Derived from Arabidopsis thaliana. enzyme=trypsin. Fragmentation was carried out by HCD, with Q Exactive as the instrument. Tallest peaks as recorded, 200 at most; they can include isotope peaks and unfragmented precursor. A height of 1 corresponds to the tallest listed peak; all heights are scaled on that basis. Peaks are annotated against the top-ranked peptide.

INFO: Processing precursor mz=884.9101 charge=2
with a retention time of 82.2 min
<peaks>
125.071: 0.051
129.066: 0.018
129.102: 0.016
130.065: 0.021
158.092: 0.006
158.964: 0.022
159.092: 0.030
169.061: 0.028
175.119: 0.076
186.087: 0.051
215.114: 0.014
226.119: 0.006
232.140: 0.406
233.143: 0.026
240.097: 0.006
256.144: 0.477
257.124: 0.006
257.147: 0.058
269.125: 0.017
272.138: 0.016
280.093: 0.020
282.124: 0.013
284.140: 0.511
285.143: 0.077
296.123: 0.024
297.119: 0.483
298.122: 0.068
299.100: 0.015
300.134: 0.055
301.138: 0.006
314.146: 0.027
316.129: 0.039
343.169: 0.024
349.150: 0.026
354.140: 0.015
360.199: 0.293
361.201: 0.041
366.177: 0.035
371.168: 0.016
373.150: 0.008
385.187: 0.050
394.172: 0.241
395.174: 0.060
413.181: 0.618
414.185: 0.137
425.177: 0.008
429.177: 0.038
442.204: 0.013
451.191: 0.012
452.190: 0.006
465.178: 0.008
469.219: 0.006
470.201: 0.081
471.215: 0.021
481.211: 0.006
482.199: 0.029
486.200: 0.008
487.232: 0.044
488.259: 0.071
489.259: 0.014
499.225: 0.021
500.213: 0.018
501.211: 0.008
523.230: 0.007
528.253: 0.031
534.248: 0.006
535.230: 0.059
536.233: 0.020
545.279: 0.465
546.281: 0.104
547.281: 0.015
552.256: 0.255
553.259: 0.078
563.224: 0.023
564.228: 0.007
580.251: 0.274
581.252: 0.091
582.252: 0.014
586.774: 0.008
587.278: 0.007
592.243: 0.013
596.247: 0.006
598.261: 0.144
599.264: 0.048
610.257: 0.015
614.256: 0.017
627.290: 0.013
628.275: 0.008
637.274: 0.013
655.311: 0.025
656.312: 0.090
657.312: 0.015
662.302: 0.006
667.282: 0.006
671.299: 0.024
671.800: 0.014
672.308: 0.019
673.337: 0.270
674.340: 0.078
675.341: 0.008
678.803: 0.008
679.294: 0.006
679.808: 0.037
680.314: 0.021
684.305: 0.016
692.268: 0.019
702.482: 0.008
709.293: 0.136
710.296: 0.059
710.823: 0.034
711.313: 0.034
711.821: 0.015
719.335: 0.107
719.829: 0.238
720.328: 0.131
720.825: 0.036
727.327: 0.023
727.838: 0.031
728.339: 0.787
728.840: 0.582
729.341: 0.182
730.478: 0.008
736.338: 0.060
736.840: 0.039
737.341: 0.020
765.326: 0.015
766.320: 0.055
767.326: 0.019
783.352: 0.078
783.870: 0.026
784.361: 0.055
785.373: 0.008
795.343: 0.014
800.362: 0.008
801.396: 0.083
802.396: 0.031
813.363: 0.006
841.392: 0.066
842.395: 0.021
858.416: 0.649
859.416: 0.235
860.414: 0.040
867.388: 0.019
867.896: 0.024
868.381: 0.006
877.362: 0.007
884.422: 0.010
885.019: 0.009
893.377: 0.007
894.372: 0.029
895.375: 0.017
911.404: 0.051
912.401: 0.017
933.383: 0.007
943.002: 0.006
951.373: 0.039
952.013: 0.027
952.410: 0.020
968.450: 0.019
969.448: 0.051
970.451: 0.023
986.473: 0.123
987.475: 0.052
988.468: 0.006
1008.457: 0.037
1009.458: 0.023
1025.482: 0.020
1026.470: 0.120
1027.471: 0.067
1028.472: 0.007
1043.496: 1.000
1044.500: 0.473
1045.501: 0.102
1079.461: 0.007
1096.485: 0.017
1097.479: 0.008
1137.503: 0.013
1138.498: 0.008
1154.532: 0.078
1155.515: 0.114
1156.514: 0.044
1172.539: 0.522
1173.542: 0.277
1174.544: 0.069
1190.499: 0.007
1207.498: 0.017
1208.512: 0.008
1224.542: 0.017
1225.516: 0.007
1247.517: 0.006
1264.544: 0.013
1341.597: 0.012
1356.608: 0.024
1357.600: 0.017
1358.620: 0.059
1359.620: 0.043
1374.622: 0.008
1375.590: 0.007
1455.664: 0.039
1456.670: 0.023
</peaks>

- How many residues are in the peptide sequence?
  Residue count: 16.

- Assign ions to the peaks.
  a2 158.09 | immonium W 159.09 | b2-NH3 169.06 | y1 175.12 | b2 186.09 | y2-NH3 215.11 | int QP 226.12 | y2 232.14 | y2 isotope 233.14 | int PW-CO 256.14 | int QQ 257.12 | int PW-CO isotope 257.15 | int PW 284.14 | int PW isotope 285.14 | b3-NH3 297.12 | b3-NH3 isotope 298.12 | b3 314.15 | int WE 316.13 | y3-NH3 343.17 | y3 360.20 | y3 isotope 361.20 | int GQGQ 371.17 | int WEG 373.15 | b4-NH3 394.17 | int PWE-H2O 395.17 | int PWE 413.18 | int PWE isotope 414.19 | int QGQQ 442.20 | int GQPW 469.22 | int PWEG 470.20 | y4 488.26 | y4 isotope 489.26 | int WEGQ 501.21 | y5-NH3 528.25 | y5 545.28 | y5 isotope 546.28 | y5 2nd isotope 547.28 | b5-NH3 580.25 | b5-NH3 isotope 581.25 | b5-NH3 2nd isotope 582.25 | y11²⁺ 586.77 | y11²⁺ isotope 587.28 | int PWEGQ 598.26 | int PWEGQ isotope 599.26 | y6-NH3 656.31 | y6-NH3 isotope 657.31 | y12-NH3²⁺ 671.30 | y12-NH3²⁺ isotope 671.80 | y12-NH3²⁺ 2nd isotope 672.31 | y6 673.34 | y6 isotope 674.34 | y6 2nd isotope 675.34 | y12²⁺ 679.81 | y12²⁺ isotope 680.31 | b6-NH3 709.29 | b6-NH3 isotope 710.30 | y13-H2O²⁺ 719.34 | y13-NH3²⁺ 719.83 | y13-NH3²⁺ isotope 720.33 | y13-NH3²⁺ 2nd isotope 720.83 | y13²⁺ 728.34 | y13²⁺ isotope 728.84 | y13²⁺ 2nd isotope 729.34 | b7-H2O 765.33 | b7-NH3 766.32 | b7-NH3 isotope 767.33 | y7 801.40 | y7 isotope 802.40 | y8-NH3 841.39 | y8-NH3 isotope 842.40 | y8 858.42 | y8 isotope 859.42 | y8 2nd isotope 860.41 | b8-NH3 894.37 | b8-NH3 isotope 895.38 | b8 911.40 | b8 isotope 912.40 | y9-NH3 969.45 | y9-NH3 isotope 970.45 | y9 986.47 | y9 isotope 987.48 | y10-NH3 1026.47 | y10-NH3 isotope 1027.47 | y10-NH3 2nd isotope 1028.47 | y10 1043.50 | y10 isotope 1044.50 | y10 2nd isotope 1045.50 | b10-NH3 1079.46 | b10 1096.49 | b10 isotope 1097.48 | y11-H2O 1154.53 | y11-NH3 1155.52 | y11-NH3 isotope 1156.51 | y11 1172.54 | y11 isotope 1173.54 | y11 2nd isotope 1174.54 | b11 1224.54 | b12-NH3 1264.54 | y12-NH3 1341.60 | y12 1358.62 | y12 isotope 1359.62 | y13 1455.66 | y13 isotope 1456.67

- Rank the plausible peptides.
  QGQPWEGQGQQGQQGR [0.99]